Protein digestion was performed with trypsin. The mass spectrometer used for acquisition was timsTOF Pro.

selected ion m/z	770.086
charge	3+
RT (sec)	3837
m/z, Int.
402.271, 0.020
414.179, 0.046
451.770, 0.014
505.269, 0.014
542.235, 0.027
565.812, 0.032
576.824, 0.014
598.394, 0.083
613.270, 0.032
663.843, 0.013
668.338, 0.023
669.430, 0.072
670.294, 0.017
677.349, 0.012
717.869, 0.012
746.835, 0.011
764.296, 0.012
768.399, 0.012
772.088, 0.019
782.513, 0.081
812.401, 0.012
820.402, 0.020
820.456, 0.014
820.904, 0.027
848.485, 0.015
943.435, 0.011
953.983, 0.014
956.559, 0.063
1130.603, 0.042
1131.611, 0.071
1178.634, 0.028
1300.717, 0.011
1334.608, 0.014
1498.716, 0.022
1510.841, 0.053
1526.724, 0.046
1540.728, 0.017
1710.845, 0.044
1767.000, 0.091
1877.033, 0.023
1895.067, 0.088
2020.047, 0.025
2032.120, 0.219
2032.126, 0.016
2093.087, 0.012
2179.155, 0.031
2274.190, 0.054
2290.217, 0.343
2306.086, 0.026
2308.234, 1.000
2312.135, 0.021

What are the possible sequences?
{"EFHQAGKPIGLC(pam)C(pam)IAPVLAAK": "firm, 99%"}

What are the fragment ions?
402.271  y4
598.394  y6
669.430  y7
782.513  y8
956.559  y9
1130.603  y10
565.812  y10²⁺
1300.717  y12
1510.841  y14
848.485  y16²⁺
1767.000  y17
1895.067  y18
2032.120  y19
414.179  b3
542.235  b4
613.270  b5
670.294  b6
1178.634  b11
1526.724  b13
820.402  b14²⁺
1710.845  b15
953.983  b17²⁺
2020.047  b18
2308.234  p
820.904  b14²⁺ isotope

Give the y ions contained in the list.
y4, y6, y7, y8, y9, y10, y12, y14, y16, y17, y18 and y19.

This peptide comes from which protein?
Glutamine amidotransferase-like class 1 domain-containing protein 3, mitochondrial (GATD3, P0DPI2), residues 165 to 185.

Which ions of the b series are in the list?
b3, b4, b5, b6, b11, b13, b14, b15, b17 and b18.